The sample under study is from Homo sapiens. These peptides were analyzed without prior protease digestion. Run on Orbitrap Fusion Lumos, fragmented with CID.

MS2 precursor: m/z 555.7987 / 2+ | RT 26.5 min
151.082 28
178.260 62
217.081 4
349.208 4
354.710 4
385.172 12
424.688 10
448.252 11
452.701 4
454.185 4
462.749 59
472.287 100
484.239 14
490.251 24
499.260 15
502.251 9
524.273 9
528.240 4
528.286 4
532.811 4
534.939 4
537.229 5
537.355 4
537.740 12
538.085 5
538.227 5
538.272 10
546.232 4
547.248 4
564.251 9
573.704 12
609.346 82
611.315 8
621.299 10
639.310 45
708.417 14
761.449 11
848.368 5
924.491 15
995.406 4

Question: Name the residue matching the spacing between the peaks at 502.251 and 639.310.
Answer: Here the gap is 137.059, a match for histidine (H) with its residue mass of 137.059.

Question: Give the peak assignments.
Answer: 472.287 y4, 609.346 y5 +H, 708.417 y6 +V, 354.710 y6^2, 924.491 y8 +SE, 462.749 y8^2, 502.251 b5, 639.310 b6 +H, 490.251 b9^2 +PSR, 385.172 b4-H2O, 484.239 b5-H2O, 621.299 b6-H2O, 611.315 a6, 217.081 int. SE

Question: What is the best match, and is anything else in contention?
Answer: SVSEVHPSRL, high

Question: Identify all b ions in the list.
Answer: b5, b6 and b9.

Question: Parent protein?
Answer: Signal transducer and activator of transcription 1-alpha/beta (STAT1, P42224), residues 708 to 717.

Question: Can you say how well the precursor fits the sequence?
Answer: Since the calculated m/z is 555.7987, the error works out to -0.1 ppm.